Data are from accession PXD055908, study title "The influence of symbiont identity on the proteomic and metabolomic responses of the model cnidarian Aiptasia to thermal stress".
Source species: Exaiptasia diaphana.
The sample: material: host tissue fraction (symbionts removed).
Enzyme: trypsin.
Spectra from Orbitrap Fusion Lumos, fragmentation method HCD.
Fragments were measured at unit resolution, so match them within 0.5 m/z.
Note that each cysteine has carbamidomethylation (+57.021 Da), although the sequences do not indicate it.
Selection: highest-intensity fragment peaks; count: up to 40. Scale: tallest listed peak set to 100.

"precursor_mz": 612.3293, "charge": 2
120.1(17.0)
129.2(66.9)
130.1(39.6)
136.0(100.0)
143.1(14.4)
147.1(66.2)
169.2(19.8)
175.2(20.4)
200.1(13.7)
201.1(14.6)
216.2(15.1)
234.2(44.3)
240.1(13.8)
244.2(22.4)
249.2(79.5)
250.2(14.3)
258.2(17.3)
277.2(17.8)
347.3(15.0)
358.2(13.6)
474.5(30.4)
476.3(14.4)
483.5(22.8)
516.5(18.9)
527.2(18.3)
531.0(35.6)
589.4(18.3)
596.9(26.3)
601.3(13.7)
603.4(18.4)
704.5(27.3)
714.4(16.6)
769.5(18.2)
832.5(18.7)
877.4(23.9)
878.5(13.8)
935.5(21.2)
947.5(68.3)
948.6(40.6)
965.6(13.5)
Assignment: YLDKDIEISK (prob. 99%)
Chemical formula: C55H90N12O19 | Error: -0.4 ppm | Explained intensity: 56% | Bond coverage: 9 of 9
Fragment ions:
129.2: y(1)-H2O
147.1: y(1)
216.2: y(2)-H2O
234.2: y(2)
249.2: a(2)
277.2: b(2)
347.3: y(3)
474.5: y(8)++
476.3: y(4)
531.0: y(9)++
589.4: y(5)
603.4: p-H2O++
704.5: y(6)
832.5: y(7)
877.4: b(7)
878.5: b(7) 13C
947.5: y(8)
948.6: y(8) 13C